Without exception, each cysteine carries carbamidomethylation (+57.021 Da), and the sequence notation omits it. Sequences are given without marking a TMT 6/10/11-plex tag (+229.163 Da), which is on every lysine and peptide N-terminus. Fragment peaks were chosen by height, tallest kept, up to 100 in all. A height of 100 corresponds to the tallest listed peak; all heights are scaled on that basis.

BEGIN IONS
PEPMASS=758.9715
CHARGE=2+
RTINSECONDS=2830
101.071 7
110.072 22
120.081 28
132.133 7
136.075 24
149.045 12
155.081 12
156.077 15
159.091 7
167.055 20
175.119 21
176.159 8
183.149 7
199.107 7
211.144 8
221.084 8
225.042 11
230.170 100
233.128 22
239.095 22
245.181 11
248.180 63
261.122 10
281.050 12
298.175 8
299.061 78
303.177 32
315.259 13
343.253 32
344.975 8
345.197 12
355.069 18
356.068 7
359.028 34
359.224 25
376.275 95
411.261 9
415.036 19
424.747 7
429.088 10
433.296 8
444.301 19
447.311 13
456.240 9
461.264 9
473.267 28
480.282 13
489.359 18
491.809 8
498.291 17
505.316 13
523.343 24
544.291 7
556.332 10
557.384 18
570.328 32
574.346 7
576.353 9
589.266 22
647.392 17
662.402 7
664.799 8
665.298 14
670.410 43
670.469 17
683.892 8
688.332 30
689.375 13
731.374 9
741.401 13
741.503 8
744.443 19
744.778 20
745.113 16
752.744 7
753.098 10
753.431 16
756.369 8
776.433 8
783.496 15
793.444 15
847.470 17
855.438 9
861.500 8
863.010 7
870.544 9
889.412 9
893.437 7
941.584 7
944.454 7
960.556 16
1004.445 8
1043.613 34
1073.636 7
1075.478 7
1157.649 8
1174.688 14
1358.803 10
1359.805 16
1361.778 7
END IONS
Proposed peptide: ITILAEAAEK
Confidence in the match: almost certain, 99%
Elemental formula: C63[13C]8H123N13[15N]2O20; Mass error: +0.4 ppm; Intensity explained: 25%; Cleavages seen: 9 of 9; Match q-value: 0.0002; Species: Oceanidesulfovibrio marinus; Order not shown by the fragments: none
Fragment ions: y1 376.275, y2 505.316, y3 576.353, y4 647.392, y5 776.433, y6 847.470, y7 960.556, y8 1073.636, y9 1174.688, b1 343.253, b2 444.301, b3 557.384, b4 670.469, b5 741.503, b6 870.544, b7 941.584, y9-NH3 1157.649, a1 315.259, tag ion 230.170

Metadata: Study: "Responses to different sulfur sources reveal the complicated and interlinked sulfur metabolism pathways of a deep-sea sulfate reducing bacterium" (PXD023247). The material is from Oceanidesulfovibrio marinus. Sample details: run type: fraction series; strain: CS1; material: cells. The proteins had been digested by trypsin. Tandem mass spectra were obtained on Q Exactive Plus by means of HCD fragmentation.